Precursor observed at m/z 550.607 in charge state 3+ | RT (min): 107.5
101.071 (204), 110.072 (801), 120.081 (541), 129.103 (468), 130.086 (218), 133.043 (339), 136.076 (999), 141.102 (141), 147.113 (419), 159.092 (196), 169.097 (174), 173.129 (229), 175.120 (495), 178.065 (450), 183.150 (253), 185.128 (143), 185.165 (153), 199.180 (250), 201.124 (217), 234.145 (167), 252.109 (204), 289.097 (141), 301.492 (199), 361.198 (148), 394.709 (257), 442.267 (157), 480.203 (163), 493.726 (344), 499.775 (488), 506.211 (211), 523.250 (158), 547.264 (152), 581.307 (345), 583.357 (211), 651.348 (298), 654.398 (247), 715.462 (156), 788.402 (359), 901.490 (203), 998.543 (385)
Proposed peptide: C[+57.0215]QSIYPLHDVYVR [0.99]
PTMs: carbamidomethylation on C1; Formula: C74H112N20O21S; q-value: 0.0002; Precursor neutral mass: 1648.799 Da; Residues the ladder does not order: C1-Q2, S3-I4, D9-V12
Peak annotations:
mz,ion
101.07,imm. Q
110.07,imm. H
133.04,a(1)
136.08,imm. Y
173.13,internal SI-CO
175.12,y(1)
201.12,internal SI
289.10,b(2)
394.71,y(6)^2
499.78,y(8)^2
581.31,y(9)^2
651.35,y(5)
788.40,y(6)
901.49,y(7)
998.54,y(8)

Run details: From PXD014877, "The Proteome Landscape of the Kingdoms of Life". Sample conditions: organism: Gallus gallus; fraction: high-pH fraction 7. Digestion enzyme: trypsin. Spectra were recorded on Q Exactive using HCD fragmentation.